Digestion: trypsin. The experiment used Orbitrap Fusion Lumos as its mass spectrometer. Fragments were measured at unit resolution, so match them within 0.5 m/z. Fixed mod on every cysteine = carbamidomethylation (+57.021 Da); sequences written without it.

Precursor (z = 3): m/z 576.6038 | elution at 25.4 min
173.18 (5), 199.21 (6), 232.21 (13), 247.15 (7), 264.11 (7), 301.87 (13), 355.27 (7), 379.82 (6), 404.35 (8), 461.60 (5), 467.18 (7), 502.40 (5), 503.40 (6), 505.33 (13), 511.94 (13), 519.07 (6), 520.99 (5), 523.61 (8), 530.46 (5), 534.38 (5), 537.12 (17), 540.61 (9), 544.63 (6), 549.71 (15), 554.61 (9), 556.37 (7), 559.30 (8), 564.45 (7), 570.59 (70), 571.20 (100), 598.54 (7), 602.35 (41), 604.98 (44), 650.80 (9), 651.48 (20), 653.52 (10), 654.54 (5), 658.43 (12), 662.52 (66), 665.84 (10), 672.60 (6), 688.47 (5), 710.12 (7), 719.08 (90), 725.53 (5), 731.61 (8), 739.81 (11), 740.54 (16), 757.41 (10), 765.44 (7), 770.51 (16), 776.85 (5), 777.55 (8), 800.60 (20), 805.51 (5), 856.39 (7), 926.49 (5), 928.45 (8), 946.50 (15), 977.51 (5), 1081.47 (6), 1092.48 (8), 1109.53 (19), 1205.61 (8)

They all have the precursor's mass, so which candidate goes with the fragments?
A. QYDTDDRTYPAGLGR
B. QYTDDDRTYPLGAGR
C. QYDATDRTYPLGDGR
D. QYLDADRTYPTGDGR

D
Matching b and y ions: 6 for A, 5 for B, 6 for C and 12 for D.

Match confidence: 0.99
Peak annotations: 232.21 is y2, 404.35 is y4, 505.33 is y5, 602.35 is y6, 301.87 is y6(2+), 765.44 is y7, 511.94 is y9(2+), 604.98 is y11(2+), 662.52 is y12(2+), 719.08 is y13(2+), 800.60 is y14(2+), 777.55 is b14(2+), 653.52 is y12-18(2+), 688.47 is b6-18, 946.50 is b8-17, 1109.53 is b9-17, 1205.61 is b10-18, 739.81 is b13-18(2+), 264.11 is a2, 570.59 is p-18(3+)